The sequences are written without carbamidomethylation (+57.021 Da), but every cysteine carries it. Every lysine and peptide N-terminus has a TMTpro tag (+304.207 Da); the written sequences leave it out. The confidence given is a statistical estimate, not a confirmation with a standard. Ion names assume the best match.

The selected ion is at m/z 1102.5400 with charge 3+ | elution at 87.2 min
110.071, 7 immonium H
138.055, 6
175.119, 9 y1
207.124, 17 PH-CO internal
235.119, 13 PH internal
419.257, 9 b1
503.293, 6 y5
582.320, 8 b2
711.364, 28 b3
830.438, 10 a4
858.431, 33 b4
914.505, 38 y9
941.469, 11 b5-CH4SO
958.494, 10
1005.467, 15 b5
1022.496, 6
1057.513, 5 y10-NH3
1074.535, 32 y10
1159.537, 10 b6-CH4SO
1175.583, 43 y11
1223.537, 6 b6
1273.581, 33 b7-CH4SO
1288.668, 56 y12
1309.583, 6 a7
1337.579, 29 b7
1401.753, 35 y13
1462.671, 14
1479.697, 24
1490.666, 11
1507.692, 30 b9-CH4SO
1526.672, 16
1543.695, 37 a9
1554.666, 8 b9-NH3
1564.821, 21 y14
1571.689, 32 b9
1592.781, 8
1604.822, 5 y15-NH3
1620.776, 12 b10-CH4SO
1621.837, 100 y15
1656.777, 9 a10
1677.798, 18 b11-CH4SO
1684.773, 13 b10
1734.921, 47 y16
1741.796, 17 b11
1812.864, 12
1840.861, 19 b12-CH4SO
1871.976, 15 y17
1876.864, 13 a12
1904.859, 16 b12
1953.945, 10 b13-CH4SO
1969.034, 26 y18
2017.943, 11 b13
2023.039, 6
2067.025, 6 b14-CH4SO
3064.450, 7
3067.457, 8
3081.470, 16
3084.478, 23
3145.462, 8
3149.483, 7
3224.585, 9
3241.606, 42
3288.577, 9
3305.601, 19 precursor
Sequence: NYEFM[+15.9949]W[+31.9898]NPHLGYILTCPSNLGTGLR [probable, 90%]
Modified residues: oxidation on M5 and dioxidation on W6 | Elemental formula: C142[13C]7H222N36[15N]2O43S2 | Precursor error: +0.4 ppm | Explained intensity: 79% | Backbone bonds with an ion: 18 of 24 | Protein: Creatine kinase B-type (Ckb, P07335) | Residues: 268-292 | Taxon: Rattus norvegicus | Measured neutral mass: 3304.598 Da | Residues the ladder does not order: P17-L20, G21-L24

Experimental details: In terms of species, the sample is from Rattus norvegicus. Conditions of this sample: material: hippocampus; time: aged (70 weeks old at start); tmt mix: ethanol gavage and water gavage rats; fraction: 5. The digestion used trypsin. The instrument in this experiment was Q Exactive HF.